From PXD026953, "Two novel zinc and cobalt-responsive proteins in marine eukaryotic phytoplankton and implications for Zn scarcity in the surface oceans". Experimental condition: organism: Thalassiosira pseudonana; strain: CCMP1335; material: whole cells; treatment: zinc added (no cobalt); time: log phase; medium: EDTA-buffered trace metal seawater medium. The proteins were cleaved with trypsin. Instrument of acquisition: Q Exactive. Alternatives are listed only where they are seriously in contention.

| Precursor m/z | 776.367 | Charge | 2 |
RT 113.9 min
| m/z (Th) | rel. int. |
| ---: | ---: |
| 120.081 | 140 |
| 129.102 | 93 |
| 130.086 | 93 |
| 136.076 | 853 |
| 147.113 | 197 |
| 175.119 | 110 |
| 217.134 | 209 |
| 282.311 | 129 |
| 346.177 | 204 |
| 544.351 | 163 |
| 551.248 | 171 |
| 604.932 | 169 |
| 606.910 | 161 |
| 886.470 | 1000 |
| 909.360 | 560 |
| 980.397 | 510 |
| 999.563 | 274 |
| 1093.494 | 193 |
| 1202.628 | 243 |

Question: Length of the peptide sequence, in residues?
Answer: The peptide has 14 residues.

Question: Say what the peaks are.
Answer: 147.113 [y1 +K] | 551.248 [y4 +M[Oxidation]QE] | 909.360 [y8] | 980.397 [y9 +A] | 1093.494 [y10 +L] | 346.177 [b3 +FPT] | 886.470 [b9] | 129.102 [y1-H2O] | 130.086 [y1-NH3] | 217.134 [a2] | 120.081 [F immonium]

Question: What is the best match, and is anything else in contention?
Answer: FPTLLAGGEDM[Oxidation]QEK
Probability correct: 99%
Could also be: n/a

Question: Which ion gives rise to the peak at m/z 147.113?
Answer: It is y1 at m/z 147.113: the last residue (K), charge 1+.

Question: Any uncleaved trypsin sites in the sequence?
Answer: No site was missed.

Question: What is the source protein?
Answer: 60S ribosomal protein L10A (RPL1, B8C5C3, Thalassiosira pseudonana), residues 146 to 159.